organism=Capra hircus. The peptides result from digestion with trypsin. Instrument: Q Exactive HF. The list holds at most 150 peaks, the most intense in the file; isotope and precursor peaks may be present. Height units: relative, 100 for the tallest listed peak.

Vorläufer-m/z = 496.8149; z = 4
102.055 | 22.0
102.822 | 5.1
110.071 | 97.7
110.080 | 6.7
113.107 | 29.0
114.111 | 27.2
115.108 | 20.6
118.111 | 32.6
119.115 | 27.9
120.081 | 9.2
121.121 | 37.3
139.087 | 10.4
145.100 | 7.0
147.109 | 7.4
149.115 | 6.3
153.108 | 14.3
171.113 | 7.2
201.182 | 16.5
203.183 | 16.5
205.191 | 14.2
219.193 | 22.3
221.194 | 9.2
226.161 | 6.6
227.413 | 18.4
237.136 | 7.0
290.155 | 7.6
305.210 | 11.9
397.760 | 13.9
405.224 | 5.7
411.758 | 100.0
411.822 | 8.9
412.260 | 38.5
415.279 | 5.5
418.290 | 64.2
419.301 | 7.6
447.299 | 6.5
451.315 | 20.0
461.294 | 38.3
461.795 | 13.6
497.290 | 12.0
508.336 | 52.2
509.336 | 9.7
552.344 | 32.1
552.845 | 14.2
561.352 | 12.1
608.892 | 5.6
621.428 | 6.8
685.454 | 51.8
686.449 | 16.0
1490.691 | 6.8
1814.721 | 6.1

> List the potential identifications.
- [iTRAQ8plex]-IPGIHVLSLEIGK[iTRAQ8plex]: 99%

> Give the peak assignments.
411.758 (b5++) | 110.071 (Imm-H) | 418.290 (b1+) | 508.336 (y2+) | 685.454 (b4+) | 412.260 (b5++ 13C) | 461.294 (b6++) | 121.121 (reporter) | 118.111 (reporter) | 552.344 (b8-H2O++) | 113.107 (reporter) | 119.115 (reporter) | 114.111 (reporter) | 102.055 (Imm-E) | 115.108 (reporter) | 451.315 (y1+) | 552.845 (b8-H2O++ 13C) | 461.795 (b6++ 13C) | 561.352 (b8++) | 305.210 (tag ion) | 509.336 (y2+ 13C) | 171.113 (internal GI) | 621.428 (y3+) | 226.161 (y1++) | 405.224 (internal PGIH) | 608.892 (b9-H2O++)

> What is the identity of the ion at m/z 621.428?
The peak at m/z 621.428 is assigned to y3+, which represents the last 3 residues (IGK), charge 1+.

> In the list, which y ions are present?
y1, y2 and y3.

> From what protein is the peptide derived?
Palmitoyl-protein thioesterase 1 (PPT1, A0A8C2N865), residues 62 to 74.

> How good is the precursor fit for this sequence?
We calculate m/z 496.8158, so the error is -1.9 ppm.